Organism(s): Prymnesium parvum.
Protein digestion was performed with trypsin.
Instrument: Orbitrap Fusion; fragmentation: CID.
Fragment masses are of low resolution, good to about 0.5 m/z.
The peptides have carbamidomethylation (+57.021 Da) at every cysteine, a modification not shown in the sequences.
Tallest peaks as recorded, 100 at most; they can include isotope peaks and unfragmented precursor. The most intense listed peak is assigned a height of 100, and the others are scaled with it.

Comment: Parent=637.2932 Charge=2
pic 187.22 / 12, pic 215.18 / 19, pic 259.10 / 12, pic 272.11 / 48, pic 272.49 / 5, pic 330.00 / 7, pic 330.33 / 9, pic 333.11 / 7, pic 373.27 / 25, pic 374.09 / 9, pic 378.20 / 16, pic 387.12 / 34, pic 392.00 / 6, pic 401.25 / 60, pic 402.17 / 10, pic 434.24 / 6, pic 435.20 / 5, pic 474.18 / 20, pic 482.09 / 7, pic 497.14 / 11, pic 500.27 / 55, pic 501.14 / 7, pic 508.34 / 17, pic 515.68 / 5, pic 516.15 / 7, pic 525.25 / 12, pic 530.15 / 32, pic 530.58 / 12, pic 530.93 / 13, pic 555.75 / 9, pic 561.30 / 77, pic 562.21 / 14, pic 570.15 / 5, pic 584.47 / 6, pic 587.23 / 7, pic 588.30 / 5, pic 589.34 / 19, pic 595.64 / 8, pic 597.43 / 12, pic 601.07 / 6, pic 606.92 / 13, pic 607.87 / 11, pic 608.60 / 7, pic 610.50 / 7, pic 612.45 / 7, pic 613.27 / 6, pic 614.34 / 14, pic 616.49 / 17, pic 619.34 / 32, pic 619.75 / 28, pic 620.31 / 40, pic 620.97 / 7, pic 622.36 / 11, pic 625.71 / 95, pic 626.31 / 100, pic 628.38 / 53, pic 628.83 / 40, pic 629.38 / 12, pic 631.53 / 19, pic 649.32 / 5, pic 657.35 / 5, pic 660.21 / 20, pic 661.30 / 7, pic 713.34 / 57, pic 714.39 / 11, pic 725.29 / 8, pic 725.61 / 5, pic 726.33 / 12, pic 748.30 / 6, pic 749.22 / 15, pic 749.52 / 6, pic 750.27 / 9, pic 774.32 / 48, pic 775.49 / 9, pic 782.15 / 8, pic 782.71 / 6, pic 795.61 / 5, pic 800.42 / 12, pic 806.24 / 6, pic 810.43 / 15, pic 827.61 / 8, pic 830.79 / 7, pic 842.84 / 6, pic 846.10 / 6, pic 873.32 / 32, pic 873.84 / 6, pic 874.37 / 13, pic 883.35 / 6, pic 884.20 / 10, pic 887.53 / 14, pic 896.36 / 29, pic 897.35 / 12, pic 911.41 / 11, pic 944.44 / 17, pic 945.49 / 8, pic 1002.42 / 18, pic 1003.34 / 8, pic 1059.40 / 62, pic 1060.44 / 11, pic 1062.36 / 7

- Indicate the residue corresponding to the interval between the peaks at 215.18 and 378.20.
  A residue mass of 163.06, that of tyrosine (Y), matches the observed gap of 163.02.

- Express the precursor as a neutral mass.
  In daltons, 1272.572, from (m/z − 1.00728) × 2.

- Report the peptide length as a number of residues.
  Residue count: 10.

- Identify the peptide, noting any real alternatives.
  TLYFCDTPTR - 98%

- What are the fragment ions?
  187.22: a2, 215.18: b2, 259.10: y2-NH3, 373.27: y3, 378.20: b3, 474.18: y4, 525.25: b4, 530.15: y8^2, 589.34: y5, 628.38: precursor-H2O^2, 657.35: a5, 749.22: y6, 800.42: b6, 883.35: b7-H2O, 896.36: y7, 897.35: y7+i, 1059.40: y8, 1060.44: y8+i